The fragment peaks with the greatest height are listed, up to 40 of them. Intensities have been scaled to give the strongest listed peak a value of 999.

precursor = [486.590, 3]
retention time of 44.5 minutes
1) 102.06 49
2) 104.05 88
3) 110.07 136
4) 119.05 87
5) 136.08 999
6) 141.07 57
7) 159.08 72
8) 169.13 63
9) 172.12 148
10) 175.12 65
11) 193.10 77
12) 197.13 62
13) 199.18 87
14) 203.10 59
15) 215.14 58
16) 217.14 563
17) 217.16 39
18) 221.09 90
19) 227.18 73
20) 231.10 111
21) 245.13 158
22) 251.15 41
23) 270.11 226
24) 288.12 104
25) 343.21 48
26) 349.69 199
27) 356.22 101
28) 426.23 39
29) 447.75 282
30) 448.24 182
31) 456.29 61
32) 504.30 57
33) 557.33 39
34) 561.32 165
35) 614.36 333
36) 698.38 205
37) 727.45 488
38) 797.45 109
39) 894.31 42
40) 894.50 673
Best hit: YGTEIPVHILC(+57.02)R (confidence 99%)
Modifications: carbamidomethylation on C11
Monoisotopic mass: 1456.7497 Da
Explained intensity: 65%
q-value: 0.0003
Order not shown by the fragments: Y1-G2, T3-E4, L10-C11
What each peak is: Imm-E 102.06 | Imm-H 110.07 | Imm-Y 136.08 | internal-GT-H2O 141.07 | internal-GT 159.08 | internal-PV-CO 169.13 | y1 175.12 | a2 193.10 | internal-PV 197.13 | internal-IL-CO 199.18 | internal-TE-CO 203.10 | b2 221.09 | internal-IL 227.18 | internal-TE 231.10 | internal-HI 251.15 | internal-GTE-H2O 270.11 | internal-GTE 288.12 | y5 2+ 349.69 | y7 2+ 447.75 | y3 448.24 | y8 2+ 504.30 | y4 561.32 | y5 698.38 | y6 797.45 | y7 894.50

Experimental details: The sample was digested using trypsin. Instrument used: Q Exactive. Fragmentation used: HCD.